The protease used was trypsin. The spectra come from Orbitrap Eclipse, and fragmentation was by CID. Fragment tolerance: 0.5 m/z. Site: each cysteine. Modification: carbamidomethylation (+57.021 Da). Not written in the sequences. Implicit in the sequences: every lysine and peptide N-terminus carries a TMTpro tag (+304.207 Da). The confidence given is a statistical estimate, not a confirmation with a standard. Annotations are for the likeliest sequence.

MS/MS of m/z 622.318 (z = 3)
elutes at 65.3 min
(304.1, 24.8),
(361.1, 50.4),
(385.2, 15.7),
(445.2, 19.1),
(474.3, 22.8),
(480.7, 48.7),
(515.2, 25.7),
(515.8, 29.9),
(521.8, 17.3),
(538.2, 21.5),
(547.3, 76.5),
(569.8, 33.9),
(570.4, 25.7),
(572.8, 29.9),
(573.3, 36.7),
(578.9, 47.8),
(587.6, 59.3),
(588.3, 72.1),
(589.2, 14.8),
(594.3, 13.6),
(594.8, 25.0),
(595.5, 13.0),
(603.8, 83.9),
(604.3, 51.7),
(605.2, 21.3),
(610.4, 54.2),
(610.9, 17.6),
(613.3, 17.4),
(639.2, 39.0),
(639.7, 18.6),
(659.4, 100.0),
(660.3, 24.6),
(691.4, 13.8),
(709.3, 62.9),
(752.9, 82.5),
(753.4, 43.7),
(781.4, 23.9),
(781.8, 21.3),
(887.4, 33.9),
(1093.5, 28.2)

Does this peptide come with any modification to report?
Nope.

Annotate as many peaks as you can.
304.1 = y2 +ER, 361.1 = y3 +G, 474.3 = y4 +I, 588.3 = y5 +N, 659.4 = y6 +A, 887.4 = y8 +DI, 578.9 = y11++ +PTA, 709.3 = b4, 1093.5 = b8, 547.3 = b8++, 603.8 = b9++ +I, 639.2 = b10++ +A, 781.4 = b13++ +NIG, 613.3 = y12-H2O++, 691.4 = b4-H2O, 480.7 = b7-H2O++, 538.2 = b8-H2O++, 594.8 = b9-H2O++, 594.3 = a3, 752.9 = b12++ or y14++, 589.2 = y5 iso1, 660.3 = y6 iso1

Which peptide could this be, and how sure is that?
GMESPTADIANIGER
Match confidence: near certain, 99%

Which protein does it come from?
Probable cytosol aminopeptidase (pepA, A0A291Q6F0), residues 436 to 450.

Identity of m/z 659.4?
Identity of m/z 659.4: y6 - the last 6 residues (ANIGER), charge 1+.

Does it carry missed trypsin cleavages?
No missed cleavages.

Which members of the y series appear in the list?
y2, y3, y4, y5, y6, y8 and y11.